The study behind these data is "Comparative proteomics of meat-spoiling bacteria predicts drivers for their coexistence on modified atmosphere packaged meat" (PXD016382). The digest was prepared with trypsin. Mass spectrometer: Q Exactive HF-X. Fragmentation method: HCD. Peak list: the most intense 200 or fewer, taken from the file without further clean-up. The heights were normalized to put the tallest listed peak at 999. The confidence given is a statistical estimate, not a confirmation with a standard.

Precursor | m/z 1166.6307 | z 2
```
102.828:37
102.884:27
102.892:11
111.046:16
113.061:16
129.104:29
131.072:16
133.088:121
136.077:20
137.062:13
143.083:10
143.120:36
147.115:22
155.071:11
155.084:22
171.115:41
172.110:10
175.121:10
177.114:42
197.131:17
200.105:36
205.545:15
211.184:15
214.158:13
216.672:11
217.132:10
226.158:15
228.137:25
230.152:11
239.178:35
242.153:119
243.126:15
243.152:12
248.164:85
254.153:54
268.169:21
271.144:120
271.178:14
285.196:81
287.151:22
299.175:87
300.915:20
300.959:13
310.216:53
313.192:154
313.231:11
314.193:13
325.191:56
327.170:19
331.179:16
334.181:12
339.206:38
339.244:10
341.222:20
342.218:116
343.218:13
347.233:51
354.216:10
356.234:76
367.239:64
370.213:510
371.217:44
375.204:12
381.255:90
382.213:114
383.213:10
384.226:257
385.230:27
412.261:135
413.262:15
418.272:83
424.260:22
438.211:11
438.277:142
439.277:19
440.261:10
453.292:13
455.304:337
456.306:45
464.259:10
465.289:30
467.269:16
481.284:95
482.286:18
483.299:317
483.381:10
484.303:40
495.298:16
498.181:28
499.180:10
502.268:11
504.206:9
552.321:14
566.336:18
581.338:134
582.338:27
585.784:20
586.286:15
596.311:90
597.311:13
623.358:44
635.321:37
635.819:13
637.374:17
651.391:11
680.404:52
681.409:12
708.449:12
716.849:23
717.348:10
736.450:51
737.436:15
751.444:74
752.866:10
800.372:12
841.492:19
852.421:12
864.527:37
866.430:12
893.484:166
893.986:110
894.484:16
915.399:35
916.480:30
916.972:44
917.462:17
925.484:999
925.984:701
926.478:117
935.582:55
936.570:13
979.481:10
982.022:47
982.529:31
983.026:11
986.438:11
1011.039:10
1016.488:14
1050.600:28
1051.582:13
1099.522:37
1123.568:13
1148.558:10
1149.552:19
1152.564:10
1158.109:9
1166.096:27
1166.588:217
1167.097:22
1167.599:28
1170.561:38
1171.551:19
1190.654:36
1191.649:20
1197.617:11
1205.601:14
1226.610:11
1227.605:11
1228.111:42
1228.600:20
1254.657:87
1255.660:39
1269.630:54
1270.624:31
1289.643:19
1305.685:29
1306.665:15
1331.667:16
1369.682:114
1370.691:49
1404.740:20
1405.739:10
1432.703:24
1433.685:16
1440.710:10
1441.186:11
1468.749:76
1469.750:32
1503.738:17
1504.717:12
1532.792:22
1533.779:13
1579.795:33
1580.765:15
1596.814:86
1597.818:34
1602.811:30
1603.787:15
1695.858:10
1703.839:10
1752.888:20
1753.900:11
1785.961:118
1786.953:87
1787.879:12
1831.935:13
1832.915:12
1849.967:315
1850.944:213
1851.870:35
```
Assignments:
mz,ion
147.115,y1
248.164,y2
347.233,y3
418.272,y4
581.338,y5
680.404,y6
751.444,y7
864.527,y8
1050.600,y10
1254.657,y12
1369.682,y13
1468.749,y14
1596.814,y15
1849.967,y18
925.484,y18 2+
982.022,y19 2+
171.115,b2
242.153,b3
313.192,b4
370.213,b5
483.299,b6
637.374,b8
736.450,b9
129.104,y1-H2O
230.152,y2-H2O
1190.654,y12-CH4SO
1305.685,y13-CH4SO
1579.795,y15-NH3
1785.961,y18-CH4SO
1831.935,y18-H2O
893.484,y18-CH4SO 2+
916.480,y18-H2O 2+
916.972,y18-NH3 2+
465.289,b6-H2O
143.120,a2
214.158,a3
285.196,a4
342.218,a5
455.304,a6
708.449,a9
1158.109,prec-NH3 2+
143.083,int(AA)
155.084,int(PG)
200.105,int(AAG)
228.137,int(VQ)
254.153,int(PGV)
268.169,int(GIP)
299.175,int(VAAG)
325.191,int(GIPG)
334.181,int(AVY)
339.206,int(AGIP)
367.239,int(IPGV)
382.213,int(PGVQ)
384.226,int(GVQV)
481.284,int(PGVQV)
596.311,int(PGVQVD)
136.077,imm Y
314.193,b4 M+1
343.218,a5 M+1
371.217,b5 M+1
383.213,int(PGVQ) M+1
385.230,int(GVQV) M+1
456.306,a6 M+1
482.286,int(PGVQV) M+1
484.303,b6 M+1
582.338,y5 M+1
597.311,int(PGVQVD) M+1
681.409,y6 M+1
893.986,y18-CH4SO 2+ M+1
894.484,y18-CH4SO 2+ M+2
925.984,y18 2+ M+1
926.478,y18 2+ M+2
982.529,y19 2+ M+1
983.026,y19 2+ M+2
1191.649,y12-CH4SO M+1
1255.660,y12 M+1
1370.691,y13 M+1
1469.750,y14 M+1
1597.818,y15 M+1
1786.953,y18-CH4SO M+1
Possible peptides: {"AVAAGIPGVQVDGM(ox)DALAVYAVTK": "99%"}
Modified residues: oxidation on M14
Elemental formula: C103H170N26O33S
Matched intensity: 69%
Organism: Carnobacterium divergens
Measured neutral mass: 2331.247 Da